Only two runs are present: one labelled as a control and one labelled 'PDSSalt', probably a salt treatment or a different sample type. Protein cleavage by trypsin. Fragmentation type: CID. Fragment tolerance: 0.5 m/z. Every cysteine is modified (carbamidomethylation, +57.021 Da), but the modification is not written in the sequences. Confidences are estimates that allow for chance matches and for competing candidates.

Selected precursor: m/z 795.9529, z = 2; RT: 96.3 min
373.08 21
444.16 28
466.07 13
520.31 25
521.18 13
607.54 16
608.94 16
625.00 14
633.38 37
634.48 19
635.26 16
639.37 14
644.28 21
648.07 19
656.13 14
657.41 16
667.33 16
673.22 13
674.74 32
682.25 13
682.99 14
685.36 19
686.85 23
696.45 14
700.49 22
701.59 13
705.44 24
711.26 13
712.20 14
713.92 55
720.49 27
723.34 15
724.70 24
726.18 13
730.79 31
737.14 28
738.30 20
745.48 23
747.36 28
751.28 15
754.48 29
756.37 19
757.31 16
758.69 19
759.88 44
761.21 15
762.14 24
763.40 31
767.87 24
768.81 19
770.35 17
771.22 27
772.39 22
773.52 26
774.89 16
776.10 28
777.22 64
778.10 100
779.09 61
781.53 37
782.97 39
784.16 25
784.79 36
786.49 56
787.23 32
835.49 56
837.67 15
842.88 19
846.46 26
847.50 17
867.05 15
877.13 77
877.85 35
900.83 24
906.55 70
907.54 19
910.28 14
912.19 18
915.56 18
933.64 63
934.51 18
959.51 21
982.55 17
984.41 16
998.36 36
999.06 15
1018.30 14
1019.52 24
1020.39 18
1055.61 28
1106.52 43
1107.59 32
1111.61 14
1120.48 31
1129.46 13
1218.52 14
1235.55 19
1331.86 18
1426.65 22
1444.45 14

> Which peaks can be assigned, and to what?
y4 (444.16), y5 (607.54), a6 (657.41), b6-H2O (667.33), y12²⁺ (674.74), b6 (685.36), y6 (720.49), b7 (756.37), precursor-H2O²⁺ (787.23), y7 (835.49), y8 (906.55), y8 isotope (907.54), b9 (984.41), y9 (1019.52), y9 isotope (1020.39), y10 (1106.52), y10 isotope (1107.59), y11 (1235.55), b12 or y12-NH3 (1331.86)

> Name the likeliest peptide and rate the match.
  ELLESLADLYAIIK, near certain